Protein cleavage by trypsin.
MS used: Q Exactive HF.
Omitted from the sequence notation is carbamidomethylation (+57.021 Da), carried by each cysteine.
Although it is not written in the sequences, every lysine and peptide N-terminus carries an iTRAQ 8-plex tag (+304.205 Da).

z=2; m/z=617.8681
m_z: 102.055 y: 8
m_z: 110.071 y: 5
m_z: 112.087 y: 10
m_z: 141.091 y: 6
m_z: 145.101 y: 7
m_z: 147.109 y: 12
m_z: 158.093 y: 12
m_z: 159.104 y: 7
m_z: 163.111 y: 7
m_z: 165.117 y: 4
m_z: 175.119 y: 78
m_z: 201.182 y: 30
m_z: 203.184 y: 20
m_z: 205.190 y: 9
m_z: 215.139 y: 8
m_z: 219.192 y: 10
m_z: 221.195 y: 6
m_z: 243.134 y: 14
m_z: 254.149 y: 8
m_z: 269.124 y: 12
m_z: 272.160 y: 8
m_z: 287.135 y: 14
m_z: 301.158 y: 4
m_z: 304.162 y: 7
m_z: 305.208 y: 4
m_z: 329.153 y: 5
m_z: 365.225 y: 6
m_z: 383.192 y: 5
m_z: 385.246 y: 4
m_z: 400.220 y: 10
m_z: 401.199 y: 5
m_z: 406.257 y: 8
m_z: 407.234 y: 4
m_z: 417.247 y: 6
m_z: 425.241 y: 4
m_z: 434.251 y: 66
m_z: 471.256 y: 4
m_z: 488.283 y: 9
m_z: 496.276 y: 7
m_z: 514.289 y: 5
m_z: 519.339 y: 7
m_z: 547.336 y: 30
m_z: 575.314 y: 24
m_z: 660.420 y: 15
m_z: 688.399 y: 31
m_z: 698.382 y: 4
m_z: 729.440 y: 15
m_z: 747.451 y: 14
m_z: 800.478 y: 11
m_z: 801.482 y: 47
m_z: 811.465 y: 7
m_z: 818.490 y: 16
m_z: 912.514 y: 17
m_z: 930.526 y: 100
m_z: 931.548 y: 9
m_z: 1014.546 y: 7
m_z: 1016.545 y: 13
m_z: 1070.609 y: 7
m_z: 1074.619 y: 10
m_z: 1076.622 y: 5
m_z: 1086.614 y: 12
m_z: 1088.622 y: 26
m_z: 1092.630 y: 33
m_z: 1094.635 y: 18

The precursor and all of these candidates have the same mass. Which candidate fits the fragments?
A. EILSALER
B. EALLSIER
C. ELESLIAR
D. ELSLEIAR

Option A, EILSALER.

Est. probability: 99%
Fragment matches:
175.119,y1
434.251,b1
801.482,y7
688.399,y6
547.336,b2
575.314,y5
818.490,b5
660.420,b3
729.440,b4-H2O
243.134,int LE
747.451,b4
287.135,y2-NH3
158.093,y1-NH3
800.478,b5-H2O
400.220,y3-NH3
112.087,imm. R-NH3
488.283,y4
215.139,int LE-CO
102.055,imm. E
254.149,int LSA-H2O
272.160,int LSA
406.257,a1
304.162,y2
519.339,a2
417.247,y3
385.246,int ILSA
471.256,y4-NH3